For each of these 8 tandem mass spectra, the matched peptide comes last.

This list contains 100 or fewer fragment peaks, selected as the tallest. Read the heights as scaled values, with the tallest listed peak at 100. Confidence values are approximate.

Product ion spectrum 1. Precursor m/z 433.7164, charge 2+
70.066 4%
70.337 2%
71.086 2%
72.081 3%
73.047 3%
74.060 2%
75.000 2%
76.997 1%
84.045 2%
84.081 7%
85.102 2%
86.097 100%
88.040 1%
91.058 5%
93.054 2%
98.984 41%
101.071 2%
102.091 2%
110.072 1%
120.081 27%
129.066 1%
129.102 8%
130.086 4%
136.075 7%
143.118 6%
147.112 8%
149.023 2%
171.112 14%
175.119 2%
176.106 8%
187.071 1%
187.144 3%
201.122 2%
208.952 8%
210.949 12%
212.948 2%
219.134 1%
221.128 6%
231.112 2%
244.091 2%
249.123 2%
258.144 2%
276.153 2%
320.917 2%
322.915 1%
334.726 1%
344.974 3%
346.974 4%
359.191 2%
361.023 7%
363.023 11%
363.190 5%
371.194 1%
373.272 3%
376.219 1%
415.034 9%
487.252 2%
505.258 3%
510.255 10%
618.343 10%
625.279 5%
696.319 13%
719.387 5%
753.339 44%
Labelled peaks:
- imm L/I, 86.097
- y7, 753.339
- imm F, 120.081
- b2, 171.112
- y6, 696.319
- y4, 510.255
- y1-H2O, 129.102
- y1, 147.112
- imm K-NH3, 84.081
- a2, 143.118
- y5, 625.279
- y3, 363.190
- y1-NH3, 130.086
- int(GAD), 244.091
- imm E-H2O, 84.045
- y2-H2O, 258.144
- int(GA-CO), 101.071
- y2, 276.153
- int(AD), 187.071
- imm D, 88.040
- int(GA), 129.066
Assignment: LGADFSEK (almost certain)
Error: +0.1 ppm | Intensity explained: 57% | Bond coverage: 7 of 7 | Measured neutral mass: 865.418 Da

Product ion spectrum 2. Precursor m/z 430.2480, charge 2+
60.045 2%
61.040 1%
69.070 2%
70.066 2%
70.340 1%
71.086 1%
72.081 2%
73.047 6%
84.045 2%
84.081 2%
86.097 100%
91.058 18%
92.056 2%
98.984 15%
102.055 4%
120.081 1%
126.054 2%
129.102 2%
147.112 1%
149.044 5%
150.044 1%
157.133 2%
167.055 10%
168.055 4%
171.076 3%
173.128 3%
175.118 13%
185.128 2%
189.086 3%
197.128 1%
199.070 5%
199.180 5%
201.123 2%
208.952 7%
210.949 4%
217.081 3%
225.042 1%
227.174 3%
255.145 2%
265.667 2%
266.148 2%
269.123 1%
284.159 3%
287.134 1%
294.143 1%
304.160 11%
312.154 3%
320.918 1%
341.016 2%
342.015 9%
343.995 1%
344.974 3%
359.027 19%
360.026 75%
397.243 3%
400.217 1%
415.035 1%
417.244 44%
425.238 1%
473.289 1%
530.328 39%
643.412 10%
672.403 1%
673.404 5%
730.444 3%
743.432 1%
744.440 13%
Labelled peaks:
- imm L/I, 86.097
- y3, 417.244
- y4, 530.328
- y1, 175.118
- y2, 304.160
- y5, 643.412
- b2-H2O, 199.070
- int(II-CO), 199.180
- a1, 102.055
- y6, 730.444
- b2, 217.081
- b3-H2O, 312.154
- a2, 189.086
- int(SI-CO), 173.128
- int(II), 227.174
- imm E-H2O, 84.045
- y4²⁺, 265.667
- int(SI), 201.123
- imm S, 60.045
- y2-NH3, 287.134
- y3-NH3, 400.217
- b4-H2O, 425.238
Assignment: ESIILER (highly likely); else ESLLLER (less likely)
Error: +0.4 ppm | Intensity explained: 52% | Bond coverage: 6 of 6 | Measured neutral mass: 858.481 Da

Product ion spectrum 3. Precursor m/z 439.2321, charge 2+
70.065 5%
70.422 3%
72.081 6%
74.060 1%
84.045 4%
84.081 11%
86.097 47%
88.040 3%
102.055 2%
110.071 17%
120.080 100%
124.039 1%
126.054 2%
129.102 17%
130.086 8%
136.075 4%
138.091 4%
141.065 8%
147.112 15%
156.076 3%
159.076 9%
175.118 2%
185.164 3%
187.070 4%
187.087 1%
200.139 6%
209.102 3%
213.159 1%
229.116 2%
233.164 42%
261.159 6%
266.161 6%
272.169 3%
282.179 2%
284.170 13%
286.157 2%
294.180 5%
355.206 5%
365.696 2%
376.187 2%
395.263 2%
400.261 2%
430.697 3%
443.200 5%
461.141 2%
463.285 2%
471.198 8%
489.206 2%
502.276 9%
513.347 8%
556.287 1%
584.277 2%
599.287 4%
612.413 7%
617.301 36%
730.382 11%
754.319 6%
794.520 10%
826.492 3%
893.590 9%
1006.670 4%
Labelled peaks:
- imm F, 120.080
- imm L/I, 86.097
- a2, 233.164
- y5, 617.301
- imm H, 110.071
- y1-H2O, 129.102
- y1, 147.112
- y2, 284.170
- y6, 730.382
- imm K-NH3, 84.081
- y4, 502.276
- int(DFAH), 471.198
- y1-NH3, 130.086
- b2, 261.159
- y2-H2O, 266.161
- y3, 355.206
- y5-H2O, 599.287
- imm D, 88.040
- int(AH), 209.102
- int(LD), 229.116
- b3, 376.187
- y6²⁺, 365.696
Assignment: FLDFAHK (almost certain)
Error: +0.3 ppm | Intensity explained: 71% | Bond coverage: 6 of 6 | Measured neutral mass: 876.450 Da

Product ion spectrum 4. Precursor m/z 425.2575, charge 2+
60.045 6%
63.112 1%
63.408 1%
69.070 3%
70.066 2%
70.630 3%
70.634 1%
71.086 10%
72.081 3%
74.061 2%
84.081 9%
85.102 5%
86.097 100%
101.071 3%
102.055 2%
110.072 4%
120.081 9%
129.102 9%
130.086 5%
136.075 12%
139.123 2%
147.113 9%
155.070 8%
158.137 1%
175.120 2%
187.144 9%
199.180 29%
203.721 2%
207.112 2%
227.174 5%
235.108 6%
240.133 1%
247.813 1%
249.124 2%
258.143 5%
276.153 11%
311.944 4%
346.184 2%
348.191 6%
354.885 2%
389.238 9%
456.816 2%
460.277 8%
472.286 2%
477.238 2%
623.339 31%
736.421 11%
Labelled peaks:
- imm L/I, 86.097
- y5, 623.339
- a2, 199.180
- imm Y, 136.075
- y6, 736.421
- y2, 276.153
- y3, 389.238
- imm K-NH3, 84.081
- y1-H2O, 129.102
- y1, 147.113
- y4, 460.277
- int(LYA), 348.191
- int(YA), 235.108
- y2-H2O, 258.143
- y1-NH3, 130.086
- b2, 227.174
- int(YA-CO), 207.112
- imm E, 102.055
Assignment: ILYALEK (almost certain)
Error: -0.4 ppm | Intensity explained: 74% | Bond coverage: 6 of 6 | Measured neutral mass: 848.500 Da

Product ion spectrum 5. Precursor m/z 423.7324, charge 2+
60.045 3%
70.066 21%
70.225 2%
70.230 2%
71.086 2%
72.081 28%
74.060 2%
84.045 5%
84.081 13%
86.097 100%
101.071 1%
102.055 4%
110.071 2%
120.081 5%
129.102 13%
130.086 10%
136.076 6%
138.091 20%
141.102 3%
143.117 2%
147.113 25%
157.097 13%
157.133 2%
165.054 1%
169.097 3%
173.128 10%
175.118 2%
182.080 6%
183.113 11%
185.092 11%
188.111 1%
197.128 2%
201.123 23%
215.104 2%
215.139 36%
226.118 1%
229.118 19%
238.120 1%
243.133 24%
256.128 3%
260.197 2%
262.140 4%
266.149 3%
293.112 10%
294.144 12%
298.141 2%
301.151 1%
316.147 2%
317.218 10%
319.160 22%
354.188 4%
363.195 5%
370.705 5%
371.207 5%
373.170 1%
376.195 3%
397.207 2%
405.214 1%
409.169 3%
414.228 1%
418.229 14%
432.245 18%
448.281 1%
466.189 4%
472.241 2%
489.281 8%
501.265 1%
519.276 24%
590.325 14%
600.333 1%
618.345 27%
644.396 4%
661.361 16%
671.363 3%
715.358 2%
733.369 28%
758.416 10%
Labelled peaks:
- imm L/I, 86.097
- y7, 733.369
- imm V, 72.081
- y6, 618.345
- y1, 147.113
- y5, 519.276
- a2, 201.123
- y3, 319.160
- b2, 229.118
- y4, 418.229
- y1-H2O, 129.102
- int(VG), 157.097
- imm K-NH3, 84.081
- y1-NH3, 130.086
- y2, 262.140
- int(DVT-H2O), 298.141
- imm T, 74.060
- y7-H2O, 715.358
- int(DV), 215.104
- int(DVT), 316.147
- y5-H2O, 501.265
- y6-H2O, 600.333
- int(TVGD), 373.170
- y3-H2O, 301.151
Assignment: LDVTVGDK (almost certain)
Error: +0.9 ppm | Intensity explained: 53% | Bond coverage: 7 of 7 | Measured neutral mass: 845.450 Da

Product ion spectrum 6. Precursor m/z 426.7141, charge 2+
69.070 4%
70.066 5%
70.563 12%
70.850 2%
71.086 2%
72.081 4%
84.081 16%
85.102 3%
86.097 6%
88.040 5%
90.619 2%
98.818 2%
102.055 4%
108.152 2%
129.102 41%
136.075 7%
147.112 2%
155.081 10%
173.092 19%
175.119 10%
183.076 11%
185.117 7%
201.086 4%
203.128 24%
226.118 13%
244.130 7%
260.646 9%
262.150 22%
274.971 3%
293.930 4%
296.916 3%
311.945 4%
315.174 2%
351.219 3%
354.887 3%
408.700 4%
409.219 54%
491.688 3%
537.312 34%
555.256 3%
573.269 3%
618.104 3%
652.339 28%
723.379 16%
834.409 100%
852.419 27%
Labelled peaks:
- y3, 409.219
- y4, 537.312
- y5, 652.339
- precursor, 852.419
- y2, 262.150
- a2, 173.092
- imm K-NH3, 84.081
- y6, 723.379
- b2-H2O, 183.076
- y1, 175.119
- y4-NH3²⁺, 260.646
- imm D, 88.040
- b2, 201.086
- a1, 102.055
- b5-H2O, 573.269
Assignment: EADKFSR (almost certain)
Error: -0.1 ppm | Intensity explained: 47% | Bond coverage: 6 of 6 | Measured neutral mass: 851.414 Da

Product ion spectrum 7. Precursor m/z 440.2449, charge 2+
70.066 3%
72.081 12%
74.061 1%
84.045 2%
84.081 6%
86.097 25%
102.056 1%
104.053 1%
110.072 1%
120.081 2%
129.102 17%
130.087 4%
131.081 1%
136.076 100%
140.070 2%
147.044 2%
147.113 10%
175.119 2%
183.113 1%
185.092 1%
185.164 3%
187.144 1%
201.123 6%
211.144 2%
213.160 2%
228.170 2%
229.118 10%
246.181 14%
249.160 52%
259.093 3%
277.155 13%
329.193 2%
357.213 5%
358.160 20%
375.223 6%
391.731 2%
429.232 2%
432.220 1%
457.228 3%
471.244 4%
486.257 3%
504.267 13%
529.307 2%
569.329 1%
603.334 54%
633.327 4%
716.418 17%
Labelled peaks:
- imm Y, 136.076
- y5, 603.334
- a2, 249.160
- imm L/I, 86.097
- int(VEE), 358.160
- y1-H2O, 129.102
- y6, 716.418
- y2, 246.181
- b2, 277.155
- y4, 504.267
- imm V, 72.081
- y1, 147.113
- int(VE), 229.118
- y3, 375.223
- imm K-NH3, 84.081
- int(VE-CO), 201.123
- y3-H2O, 357.213
- y1-NH3, 130.087
- int(LVEE), 471.244
- y4-H2O, 486.257
- int(EE), 259.093
- int(VEEV), 457.228
- int(LV-CO), 185.164
- int(LV), 213.160
- y2-H2O, 228.170
- imm E-H2O, 84.045
- imm E, 102.056
Assignment: YLVEEVK (almost certain)
Error: +0.4 ppm | Intensity explained: 92% | Bond coverage: 6 of 6 | Measured neutral mass: 878.475 Da

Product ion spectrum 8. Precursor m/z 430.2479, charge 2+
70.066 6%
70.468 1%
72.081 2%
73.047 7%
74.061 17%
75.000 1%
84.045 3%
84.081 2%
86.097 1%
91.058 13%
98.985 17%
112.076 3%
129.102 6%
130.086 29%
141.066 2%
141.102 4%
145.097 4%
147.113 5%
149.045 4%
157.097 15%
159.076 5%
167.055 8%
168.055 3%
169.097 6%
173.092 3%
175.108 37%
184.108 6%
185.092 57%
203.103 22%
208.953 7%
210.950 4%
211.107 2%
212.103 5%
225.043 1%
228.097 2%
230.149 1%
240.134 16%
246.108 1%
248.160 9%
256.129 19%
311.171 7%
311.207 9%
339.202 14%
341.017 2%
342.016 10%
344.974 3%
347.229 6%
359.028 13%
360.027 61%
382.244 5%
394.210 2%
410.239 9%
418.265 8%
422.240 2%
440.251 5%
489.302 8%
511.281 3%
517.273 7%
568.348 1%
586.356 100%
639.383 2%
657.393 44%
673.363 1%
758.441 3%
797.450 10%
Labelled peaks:
- y6, 586.356
- b2-H2O, 185.092
- y7, 657.393
- a2, 175.108
- y1-NH3, 130.086
- b2, 203.103
- b3-H2O, 256.129
- a1, 74.061
- int(APA), 240.134
- int(PAAV), 339.202
- y2, 248.160
- y4, 418.265
- y5, 489.302
- int(APAA), 311.171
- y1-H2O, 129.102
- int(AP), 169.097
- y3, 347.229
- imm P, 70.066
- y1, 147.113
- int(PAAVT), 440.251
- int(TA-CO), 145.097
- int(AP-CO), 141.102
- y8, 758.441
- int(TA), 173.092
- y7-H2O, 639.383
- imm K-NH3, 84.081
- imm V, 72.081
- y2-H2O, 230.149
- y6-H2O, 568.348
Assignment: TTAPAAVTK (almost certain)
Error: +0.2 ppm | Intensity explained: 64% | Bond coverage: 8 of 8 | Measured neutral mass: 858.481 Da

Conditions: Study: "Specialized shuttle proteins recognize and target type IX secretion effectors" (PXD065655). Sample from Flavobacterium johnsoniae. Sample details: strain: CJ1827 (streptomycin-resistant derivative of ATCC 17061); material: cell lysate; medium: Casitone Yeast Extract (CYE); extract: anti-GFP co-immunoprecipitation after DSSO cross-linking. The protein sample was treated with trypsin for digestion. Note that the instrument was Q Exactive Plus. Peaks come from MaxQuant's processed lists, in which most multiply charged fragments are given as 1+.